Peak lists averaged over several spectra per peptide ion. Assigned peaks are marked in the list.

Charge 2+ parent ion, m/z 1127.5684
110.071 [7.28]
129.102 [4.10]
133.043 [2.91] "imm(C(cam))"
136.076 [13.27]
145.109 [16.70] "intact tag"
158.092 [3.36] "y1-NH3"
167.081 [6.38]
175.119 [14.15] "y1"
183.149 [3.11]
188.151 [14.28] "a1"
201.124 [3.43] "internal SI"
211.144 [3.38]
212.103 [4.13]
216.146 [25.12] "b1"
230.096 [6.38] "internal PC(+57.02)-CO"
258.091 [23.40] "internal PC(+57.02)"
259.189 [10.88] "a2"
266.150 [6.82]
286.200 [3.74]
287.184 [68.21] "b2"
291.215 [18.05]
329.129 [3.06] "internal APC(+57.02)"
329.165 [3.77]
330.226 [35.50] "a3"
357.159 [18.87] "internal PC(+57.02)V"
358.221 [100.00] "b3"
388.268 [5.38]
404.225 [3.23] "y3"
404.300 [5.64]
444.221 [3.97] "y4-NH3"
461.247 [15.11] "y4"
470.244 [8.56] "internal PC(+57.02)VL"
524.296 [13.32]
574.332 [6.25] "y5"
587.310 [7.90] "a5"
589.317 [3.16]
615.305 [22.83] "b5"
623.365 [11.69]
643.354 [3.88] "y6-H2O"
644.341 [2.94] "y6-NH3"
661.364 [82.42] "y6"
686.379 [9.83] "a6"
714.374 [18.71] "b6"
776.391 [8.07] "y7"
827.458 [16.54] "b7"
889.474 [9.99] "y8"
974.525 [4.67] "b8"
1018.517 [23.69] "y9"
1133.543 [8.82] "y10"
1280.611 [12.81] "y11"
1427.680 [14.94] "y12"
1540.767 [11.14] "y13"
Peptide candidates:
- (+144.10)-AAAPC(+57.02)VLFFDELDSIGTQR 99%
Chemical formula: C97[13C]3H156N25[15N]O31S; Share of listed intensity explained: 85%; Bond coverage: 16 of 18; Residues the ladder does not order: P4-C5, T17-Q18

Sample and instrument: In terms of species, the sample is from Plasmodium falciparum. Note that fragmentation was by HCD.